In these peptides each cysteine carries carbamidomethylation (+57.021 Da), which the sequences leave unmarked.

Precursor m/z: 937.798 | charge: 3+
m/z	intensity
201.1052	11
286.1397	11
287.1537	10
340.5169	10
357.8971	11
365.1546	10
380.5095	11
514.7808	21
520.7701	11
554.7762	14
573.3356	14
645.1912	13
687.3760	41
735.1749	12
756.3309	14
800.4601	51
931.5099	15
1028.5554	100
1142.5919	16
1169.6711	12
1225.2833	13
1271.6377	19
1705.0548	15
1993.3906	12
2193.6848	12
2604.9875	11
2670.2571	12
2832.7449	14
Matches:
  LGDPAEFAHMVTSLAENPMINGEVIR (prob. 0.90)
Modified residues: none
Backbone bonds with an ion: 8 of 25
Protein match: 3-hydroxyacyl-CoA dehydrogenase type-2 (HSD17B10, A0A671VGZ6)
Residues: 226-251
Protein's organism: Sparus aurata
Order not fixed by the main ion series: L1-D3, P4-A15, G22-R26
Interpreted peaks: 286.14 (b3), 514.78 (y9++), 573.34 (y5), 687.38 (y6), 800.46 (y7), 931.51 (y8), 1028.56 (y9), 1142.59 (y10), 1271.64 (y11)

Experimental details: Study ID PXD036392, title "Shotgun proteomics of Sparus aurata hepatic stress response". The sample was prepared from Sparus aurata. Enzymatic digestion was performed using trypsin. Which instrument? Q Exactive.